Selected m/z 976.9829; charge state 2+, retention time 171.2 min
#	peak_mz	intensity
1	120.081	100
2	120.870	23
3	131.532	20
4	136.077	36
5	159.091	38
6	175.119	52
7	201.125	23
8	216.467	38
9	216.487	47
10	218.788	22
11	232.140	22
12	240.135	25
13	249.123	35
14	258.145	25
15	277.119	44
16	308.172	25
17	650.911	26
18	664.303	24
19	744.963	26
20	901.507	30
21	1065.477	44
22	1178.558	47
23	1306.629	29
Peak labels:
- imm. F, 120.08
- y1, 175.12
- y10, 1178.56
- b2, 277.12
- y9, 1065.48
- a2, 249.12
- y12, 1306.63
- internal-LSG, 258.15
- internal-LSG-H2O, 240.14
- y5, 664.30
- internal-LS, 201.13
Leading candidate: FELSGLGALAQAMLTC[+57.0215]DR
Est. probability: 0.90
Modified residues: carbamidomethylation on C16; Precursor mass error: +0.9 ppm; Intensity explained: 56%; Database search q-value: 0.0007; Neutral mass: 1951.951 Da; Order not fixed by the main ion series: F1-E2, L3-L6, G7-A8, A10-M13, L14-D17

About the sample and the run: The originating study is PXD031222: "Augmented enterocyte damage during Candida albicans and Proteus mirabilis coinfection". Species in the dataset: Candida albicans and Proteus mirabilis HI4320. Recorded for this sample: strain: HI4320; medium: KBM cell culture medium; treatment: none (unconditioned medium); time: 5 h. Proteins were subjected to digestion with trypsin. Which instrument? Q Exactive HF.